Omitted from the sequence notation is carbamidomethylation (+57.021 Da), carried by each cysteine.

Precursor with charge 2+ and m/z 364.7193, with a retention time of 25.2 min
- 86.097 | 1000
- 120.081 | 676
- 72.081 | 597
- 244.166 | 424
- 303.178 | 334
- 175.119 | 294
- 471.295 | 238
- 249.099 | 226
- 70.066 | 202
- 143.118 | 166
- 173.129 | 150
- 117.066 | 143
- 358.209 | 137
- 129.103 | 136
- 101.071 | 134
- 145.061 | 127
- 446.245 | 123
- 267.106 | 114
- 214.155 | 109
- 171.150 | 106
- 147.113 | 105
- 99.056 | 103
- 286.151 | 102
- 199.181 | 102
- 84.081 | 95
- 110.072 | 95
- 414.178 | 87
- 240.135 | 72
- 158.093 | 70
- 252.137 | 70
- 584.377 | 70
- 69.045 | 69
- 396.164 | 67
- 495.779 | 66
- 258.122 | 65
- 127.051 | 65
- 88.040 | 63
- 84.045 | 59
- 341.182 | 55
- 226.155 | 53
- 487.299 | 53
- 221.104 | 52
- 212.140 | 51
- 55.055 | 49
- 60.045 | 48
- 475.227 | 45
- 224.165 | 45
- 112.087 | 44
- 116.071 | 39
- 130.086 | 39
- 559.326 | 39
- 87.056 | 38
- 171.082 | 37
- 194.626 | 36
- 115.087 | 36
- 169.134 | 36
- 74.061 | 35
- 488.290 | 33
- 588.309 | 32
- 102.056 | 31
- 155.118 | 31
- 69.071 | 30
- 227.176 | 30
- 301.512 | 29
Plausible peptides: {"GSILNPK": "very high, 99%"}
Calculated monoisotopic mass: 727.4228 Da; Precursor error: +1.7 ppm; Intensity explained: 39%; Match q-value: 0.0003; Source protein: Mycothiol S-conjugate amidase (mca, A0ABY6IAR1); Protein positions: 46-52
Matched peaks: 147.113 is y1; 244.166 is y2; 358.209 is y3; 471.295 is y4; 584.377 is y5; 145.061 is b2; 129.103 is y1-H2O; 130.086 is y1-NH3; 226.155 is y2-H2O; 341.182 is y3-NH3; 127.051 is b2-H2O; 240.135 is b3-H2O; 117.066 is a2; 60.045 is S immonium; 70.066 is P immonium; 84.081 is K-NH3 immonium; 86.097 is L/I immonium; 87.056 is N immonium

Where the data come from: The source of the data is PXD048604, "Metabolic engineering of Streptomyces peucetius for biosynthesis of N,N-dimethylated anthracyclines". Species: Streptomyces peucetius subsp. caesius. Enzyme used for proteolysis: trypsin. Fragmentation: HCD; instrument: Q Exactive HF.